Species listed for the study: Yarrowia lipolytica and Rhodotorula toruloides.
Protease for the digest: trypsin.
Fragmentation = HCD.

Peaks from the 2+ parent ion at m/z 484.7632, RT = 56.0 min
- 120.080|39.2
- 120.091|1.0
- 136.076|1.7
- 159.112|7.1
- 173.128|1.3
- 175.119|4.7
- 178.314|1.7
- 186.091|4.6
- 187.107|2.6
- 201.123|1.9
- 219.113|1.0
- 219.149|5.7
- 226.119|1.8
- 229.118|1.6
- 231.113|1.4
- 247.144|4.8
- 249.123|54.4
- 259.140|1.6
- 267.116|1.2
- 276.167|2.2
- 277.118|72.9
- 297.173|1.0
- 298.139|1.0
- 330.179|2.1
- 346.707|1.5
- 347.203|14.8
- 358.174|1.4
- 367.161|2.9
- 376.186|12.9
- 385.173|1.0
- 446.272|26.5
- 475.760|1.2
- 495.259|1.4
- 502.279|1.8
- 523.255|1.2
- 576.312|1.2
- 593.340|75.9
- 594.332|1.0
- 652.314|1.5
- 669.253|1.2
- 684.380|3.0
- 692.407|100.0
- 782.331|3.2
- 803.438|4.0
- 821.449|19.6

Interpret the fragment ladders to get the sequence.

The 2+ precursor at m/z 484.7632 corresponds to a neutral mass of 967.512 Da.

Beginning at water plus a proton (19.018), read the y ions from the C-terminus:
y1 175.119: +156.101 = R
y2 276.167: +101.048 = T
y3 347.203: +71.036 = A
y4 446.272: +99.069 = V
y5 593.340: +147.068 = F
y6 692.407: +99.067 = V
y7 821.449: +129.042 = E
Spacing between the final y ion and MH+: 147.07 = F

The b series goes from the N-terminus, and its starting value is a proton (1.007):
b2 277.118: +276.111 = possibly E + F
b3 376.186: +99.068 = V
b4 523.255: +147.069 = F

With a calculated mass of 967.513 Da, FEVFVATR is the matched peptide.

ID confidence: 99%
Ion assignments: imm(F) at 120.080, y1 at 175.119, int(EV-CO) at 201.123, int(VF-CO) at 219.149, int(EV) at 229.118, int(VF) at 247.144, a2 at 249.123, y2-NH3 at 259.140, y2 at 276.167, b2 at 277.118, y5 2+ at 297.173, y3-NH3 at 330.179, y6 2+ at 346.707, y3 at 347.203, b3-H2O at 358.174, b3 at 376.186, y4 at 446.272, precursor-H2O 2+ at 475.760, a4 at 495.259, b4 at 523.255, y5-NH3 at 576.312, y5 at 593.340, y6 at 692.407, y7-H2O at 803.438, y7 at 821.449